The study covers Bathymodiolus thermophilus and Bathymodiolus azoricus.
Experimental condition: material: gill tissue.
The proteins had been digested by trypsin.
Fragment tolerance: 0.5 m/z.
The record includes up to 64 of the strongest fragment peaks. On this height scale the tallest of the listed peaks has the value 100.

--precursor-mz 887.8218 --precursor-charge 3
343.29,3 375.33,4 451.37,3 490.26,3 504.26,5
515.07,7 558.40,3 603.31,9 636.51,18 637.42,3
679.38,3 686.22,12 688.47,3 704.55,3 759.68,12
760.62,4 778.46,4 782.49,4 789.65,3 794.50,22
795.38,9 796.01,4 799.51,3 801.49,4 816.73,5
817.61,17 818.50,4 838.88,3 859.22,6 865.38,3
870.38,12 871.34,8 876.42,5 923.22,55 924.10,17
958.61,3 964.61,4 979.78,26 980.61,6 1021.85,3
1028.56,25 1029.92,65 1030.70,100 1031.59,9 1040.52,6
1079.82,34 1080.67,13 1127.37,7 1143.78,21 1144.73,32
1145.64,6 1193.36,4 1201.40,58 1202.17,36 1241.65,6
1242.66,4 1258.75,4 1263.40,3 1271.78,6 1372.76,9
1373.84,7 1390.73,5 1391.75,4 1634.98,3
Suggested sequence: FINEVTLAGQAFVKDPDTTVAALLK
Estimated confidence: almost certain
PTMs: none
Intensity explained: 53%
Bonds covered: 13 of 24
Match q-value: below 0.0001
Neutral mass: 2660.444 Da
Residues the ladder does not order: F1-I2, A8-G9, Q10-A11, P16-D17, T18-K25
Labelled peaks: 816.73 [y8], 1028.56 [y10], 1143.78 [y11], 1271.78 [y12], 636.51 [y12++], 686.22 [y13++], 759.68 [y14++], 859.22 [y16++], 923.22 [y18++], 979.78 [y19++], 1029.92 [y20++], 1079.82 [y21++], 1201.40 [y23++], 375.33 [b3], 504.26 [b4], 603.31 [b5], 704.55 [b6], 1390.73 [b13], 870.38 [b8-H2O], 1372.76 [b13-H2O], 817.61 [b15++ or b7], 871.34 [b8-H2O isotope], 1373.84 [b13-H2O isotope], 1391.75 [b13 isotope]